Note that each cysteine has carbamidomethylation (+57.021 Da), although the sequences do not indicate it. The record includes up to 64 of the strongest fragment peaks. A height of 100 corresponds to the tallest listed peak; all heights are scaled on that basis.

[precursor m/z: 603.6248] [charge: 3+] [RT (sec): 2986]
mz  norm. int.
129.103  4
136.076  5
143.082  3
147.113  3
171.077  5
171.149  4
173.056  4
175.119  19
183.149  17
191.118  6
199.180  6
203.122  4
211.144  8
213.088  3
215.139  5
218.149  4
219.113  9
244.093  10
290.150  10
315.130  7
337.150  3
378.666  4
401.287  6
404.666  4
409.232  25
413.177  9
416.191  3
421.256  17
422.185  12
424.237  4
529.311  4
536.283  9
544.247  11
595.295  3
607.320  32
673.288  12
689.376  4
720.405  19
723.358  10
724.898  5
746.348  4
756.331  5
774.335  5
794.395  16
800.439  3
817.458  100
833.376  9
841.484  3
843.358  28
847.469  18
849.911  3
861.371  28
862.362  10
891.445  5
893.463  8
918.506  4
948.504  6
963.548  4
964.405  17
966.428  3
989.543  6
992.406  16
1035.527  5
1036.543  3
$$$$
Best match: DRSGQETSMPLADFVR
Estimated confidence: 0.99
PTMs: none | Molecular formula: C75H121N23O27S | Theoretical neutral mass: 1807.8523 Da | Precursor mass error: +0.2 ppm | Backbone bonds with an ion: 11 of 15 | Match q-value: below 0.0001 | Source protein: Threonine--tRNA ligase (thrS, Q0RTX6) | Order not fixed by the main ion series: D1-G4, F14-V15
Peak assignments:
- y1+, 175.119
- internal PL-CO, 183.149
- internal PL, 211.144
- internal GQE, 315.130
- b6++, 337.150
- b7-H2O++, 378.666
- y7++, 409.232
- b4+, 416.191
- y3+, 421.256
- b8-H2O++, 422.185
- y4+, 536.283
- b5+, 544.247
- y5+, 607.320
- b6+, 673.288
- y6+, 720.405
- a7+, 746.348
- b7-H2O+, 756.331
- b7+, 774.335
- y7-NH3+, 800.439
- y7+, 817.458
- a8+, 833.376
- b8-H2O+, 843.358
- b8+, 861.371
- y8+, 948.504
- b9+, 992.406
- y9+, 1035.527

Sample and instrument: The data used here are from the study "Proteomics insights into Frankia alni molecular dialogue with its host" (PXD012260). Species sampled: Frankia alni ACN14a. Recorded for this sample: strain: ACN14a. Cleaved with trypsin. Data were collected on Q Exactive.